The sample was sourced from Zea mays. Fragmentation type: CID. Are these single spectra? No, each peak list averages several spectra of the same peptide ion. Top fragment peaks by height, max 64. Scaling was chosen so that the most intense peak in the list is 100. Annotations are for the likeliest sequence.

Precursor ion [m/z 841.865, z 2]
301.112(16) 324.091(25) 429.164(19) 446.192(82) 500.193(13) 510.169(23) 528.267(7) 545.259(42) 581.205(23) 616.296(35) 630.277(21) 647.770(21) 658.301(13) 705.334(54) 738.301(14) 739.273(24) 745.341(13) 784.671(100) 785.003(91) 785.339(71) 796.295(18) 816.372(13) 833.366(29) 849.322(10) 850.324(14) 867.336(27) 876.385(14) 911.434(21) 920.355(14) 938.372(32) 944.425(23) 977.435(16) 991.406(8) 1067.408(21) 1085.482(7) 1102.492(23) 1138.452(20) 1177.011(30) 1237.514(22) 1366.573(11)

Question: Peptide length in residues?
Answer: 17 residues long.

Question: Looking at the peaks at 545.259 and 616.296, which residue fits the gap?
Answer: Delta = 71.037; match: alanine (A) (residue mass 71.037).

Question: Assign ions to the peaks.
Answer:
y5 446.19
y6 545.26
y7 616.30
b9 938.37
b8 867.34
b2 324.09
b6 739.27
b3 510.17
b4 581.21
y13 1102.49
y11 944.43
b12 1237.51
b10 1067.41
b11 1138.45
y5-NH3 429.16
b7 796.30
y3-NH3 301.11
b9-H2O 920.36
y9 816.37
y8 745.34
b8-H2O 849.32
y13-NH3 1085.48

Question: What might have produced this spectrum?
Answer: YC(+57.02)WAGTGAAEAVGAQGN
Match confidence: almost certain
Also possible: none close